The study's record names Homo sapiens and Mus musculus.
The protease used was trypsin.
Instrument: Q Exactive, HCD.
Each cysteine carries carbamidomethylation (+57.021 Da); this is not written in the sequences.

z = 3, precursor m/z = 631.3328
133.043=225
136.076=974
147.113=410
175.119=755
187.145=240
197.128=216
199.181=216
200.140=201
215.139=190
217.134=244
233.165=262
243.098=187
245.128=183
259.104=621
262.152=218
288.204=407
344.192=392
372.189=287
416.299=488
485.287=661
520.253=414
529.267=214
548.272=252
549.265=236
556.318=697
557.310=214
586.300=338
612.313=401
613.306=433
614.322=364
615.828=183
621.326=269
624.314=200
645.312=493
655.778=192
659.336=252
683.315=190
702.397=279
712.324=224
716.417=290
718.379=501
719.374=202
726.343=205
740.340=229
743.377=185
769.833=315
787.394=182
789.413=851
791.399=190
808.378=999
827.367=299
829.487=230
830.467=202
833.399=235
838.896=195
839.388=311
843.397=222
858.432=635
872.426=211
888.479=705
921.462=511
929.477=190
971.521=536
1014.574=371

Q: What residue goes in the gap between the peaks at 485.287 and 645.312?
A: Difference 160.025, in line with cysteine (C) with carbamidomethylation (residue mass 160.031).

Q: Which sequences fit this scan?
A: KAVSEQSGAIIYCPVNR (prob. 0.90)

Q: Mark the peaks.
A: 133.043 imm. C(cam), 136.076 imm. Y, 175.119 y1, 200.140 b2, 485.287 y4, 615.828 b12-NH3^2+, 645.312 y5, 787.394 b8, 808.378 y6, 858.432 b9, 921.462 y7, 971.521 b10
Apparently also in the isolation window: FPGQLNADLRK, 2+, precursor 629.85. Ions: 147.113 y1, 245.128 b2, 416.299 y3, 829.487 y7, 843.397 b8, 1014.574 y9